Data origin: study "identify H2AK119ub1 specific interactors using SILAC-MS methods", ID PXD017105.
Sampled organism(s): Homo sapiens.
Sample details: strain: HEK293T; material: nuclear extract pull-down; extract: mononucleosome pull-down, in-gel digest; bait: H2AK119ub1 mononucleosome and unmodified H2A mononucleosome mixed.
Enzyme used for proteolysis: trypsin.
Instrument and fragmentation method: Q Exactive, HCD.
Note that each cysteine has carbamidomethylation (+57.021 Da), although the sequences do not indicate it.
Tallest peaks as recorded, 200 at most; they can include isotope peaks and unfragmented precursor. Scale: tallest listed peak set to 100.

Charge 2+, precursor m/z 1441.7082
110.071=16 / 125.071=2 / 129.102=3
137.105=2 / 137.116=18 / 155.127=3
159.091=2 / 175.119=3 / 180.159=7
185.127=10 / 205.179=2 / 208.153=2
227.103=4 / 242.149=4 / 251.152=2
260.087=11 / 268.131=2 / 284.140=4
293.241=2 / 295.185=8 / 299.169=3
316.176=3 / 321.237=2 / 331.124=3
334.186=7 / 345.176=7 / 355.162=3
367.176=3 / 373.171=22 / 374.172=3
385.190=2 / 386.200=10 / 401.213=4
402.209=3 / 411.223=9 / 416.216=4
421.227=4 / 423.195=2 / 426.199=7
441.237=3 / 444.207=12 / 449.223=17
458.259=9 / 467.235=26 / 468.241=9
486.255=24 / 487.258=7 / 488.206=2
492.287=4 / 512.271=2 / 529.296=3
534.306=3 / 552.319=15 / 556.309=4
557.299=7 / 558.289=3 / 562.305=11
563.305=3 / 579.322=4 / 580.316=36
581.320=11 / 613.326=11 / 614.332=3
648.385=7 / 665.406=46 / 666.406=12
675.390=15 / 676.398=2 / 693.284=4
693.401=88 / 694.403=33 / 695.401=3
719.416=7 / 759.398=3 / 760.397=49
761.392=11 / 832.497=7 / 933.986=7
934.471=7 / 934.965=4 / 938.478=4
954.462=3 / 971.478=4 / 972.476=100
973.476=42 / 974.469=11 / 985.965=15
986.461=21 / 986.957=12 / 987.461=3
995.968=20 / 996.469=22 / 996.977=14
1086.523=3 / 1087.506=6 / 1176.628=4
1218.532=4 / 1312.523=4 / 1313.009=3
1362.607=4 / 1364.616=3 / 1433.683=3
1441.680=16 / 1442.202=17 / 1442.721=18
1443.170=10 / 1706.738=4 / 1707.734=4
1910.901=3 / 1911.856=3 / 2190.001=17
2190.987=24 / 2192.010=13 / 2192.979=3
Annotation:
159.09  imm(W)
180.16  a2
185.13  y1
208.15  b2
242.15  y2
260.09  int SGD
284.14  int PW
295.19  b3
299.17  y3
331.12  int ASGD
373.17  int SGDL
374.17  int SGDL 13C
386.20  y4
444.21  int VSEQ
449.22  b5-H2O
467.24  b5
468.24  b5 13C
552.32  a6
556.31  y6
562.31  b6-H2O
563.31  b6-H2O 13C
580.32  b6
581.32  b6 13C
613.33  y7
614.33  y7 13C
665.41  a7
666.41  a7 13C
675.39  b7-H2O
676.40  b7-H2O 13C
693.40  b7
694.40  b7 13C
695.40  b7 13C2
760.40  y8
954.46  y10-H2O
972.48  y10
973.48  y10 13C
995.97  b18-NH3 2+
996.47  b18-NH3 2+ 13C
996.98  b18-NH3 2+ 13C2
1086.52  y20-H2O 2+
1087.51  y11
1176.63  b11
1362.61  y13
1706.74  y16
1707.73  y16 13C
1910.90  b17
2190.00  y20
2190.99  y20 13C
Suggested sequence: K[+8.0142]ASGDLIPWTVSEQFQDPDFGGLSGGR[+10.0083]
How sure: near certain, 99%
Chemical formula: C115[13C]12H190N28[15N]6O42 | Calculated monoisotopic mass: 2881.4002 Da | Cleavages seen: 16 of 26 | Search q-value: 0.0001 | Protein match: RNA cytidine acetyltransferase (NAT10, Q9H0A0) | Position in protein: 599-625 | Taxon: Homo sapiens | Neutral mass: 2881.402 Da | Order not shown by the fragments: K1-A2, G4-D5, P8-V11, S12-Q14, F15-Q16, P18-D19, G22-L23